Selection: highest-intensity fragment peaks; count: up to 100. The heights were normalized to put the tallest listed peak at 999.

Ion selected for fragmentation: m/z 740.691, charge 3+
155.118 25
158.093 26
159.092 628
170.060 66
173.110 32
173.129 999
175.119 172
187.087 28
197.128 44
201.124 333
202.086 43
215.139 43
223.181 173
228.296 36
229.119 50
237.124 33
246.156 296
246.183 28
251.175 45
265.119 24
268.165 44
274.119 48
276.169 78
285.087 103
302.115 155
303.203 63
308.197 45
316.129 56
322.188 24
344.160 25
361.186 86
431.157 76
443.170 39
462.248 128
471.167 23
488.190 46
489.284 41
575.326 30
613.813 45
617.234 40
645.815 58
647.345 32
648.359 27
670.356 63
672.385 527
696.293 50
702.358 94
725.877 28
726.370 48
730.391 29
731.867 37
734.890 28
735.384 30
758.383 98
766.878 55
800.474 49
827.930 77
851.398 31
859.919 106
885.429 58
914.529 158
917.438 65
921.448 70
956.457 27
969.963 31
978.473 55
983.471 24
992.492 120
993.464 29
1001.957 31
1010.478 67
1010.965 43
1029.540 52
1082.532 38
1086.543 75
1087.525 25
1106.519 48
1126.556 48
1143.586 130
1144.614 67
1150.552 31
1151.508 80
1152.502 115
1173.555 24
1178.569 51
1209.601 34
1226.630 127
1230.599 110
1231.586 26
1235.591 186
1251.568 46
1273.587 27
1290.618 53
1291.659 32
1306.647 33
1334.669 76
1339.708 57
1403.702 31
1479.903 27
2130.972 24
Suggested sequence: TVWDWELM[Oxidation]NDNKPIWTR
Probability correct: 0.99
Modified residues: oxidation on M8; Calculated mass: 2219.0470 Da; Protein: Endoplasmin-like protein (101743498, H9U396); Position in protein: 335-351; Observed mass: 2219.051 Da; Order not shown by the fragments: T1-V2
Interpreted peaks:
  158.093 y1-NH3
  159.092 immonium W
  173.129 a2
  175.119 y1
  201.124 b2
  274.119 WD-CO internal
  276.169 y2
  302.115 WD internal
  316.129 WE internal
  431.157 DWE internal
  462.248 y3
  488.190 WDW internal
  575.326 y4
  613.813 y10-CH4SO²⁺
  617.234 WDWE internal
  645.815 y10²⁺
  670.356 y11-CH4SO²⁺
  672.385 y5
  702.358 y11²⁺
  766.878 y12²⁺
  800.474 y6
  851.398 y13-NH3²⁺
  859.919 y13²⁺
  885.429 y14-CH4SO²⁺
  914.529 y7
  917.438 y14²⁺
  978.473 y15-CH4SO²⁺
  1001.957 y15-NH3²⁺
  1010.478 y15²⁺
  1029.540 y8
  1126.556 y9-NH3
  1143.586 y9
  1226.630 y10-CH4SO
  1273.587 y10-NH3
  1290.618 y10
  1339.708 y11-CH4SO
  1403.702 y11

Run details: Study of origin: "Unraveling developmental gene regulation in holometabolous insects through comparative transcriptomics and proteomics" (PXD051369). The sample material stems from Bombyx mori. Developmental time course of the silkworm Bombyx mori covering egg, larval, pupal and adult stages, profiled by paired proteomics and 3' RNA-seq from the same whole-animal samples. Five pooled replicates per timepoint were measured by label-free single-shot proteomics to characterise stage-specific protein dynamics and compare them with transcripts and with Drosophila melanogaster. The sample: material: whole animal; time: pupa, day 3 post-pupation; stage: pupa. The proteins had been digested by trypsin. Recorded with HCD fragmentation (instrument: Orbitrap Exploris 480).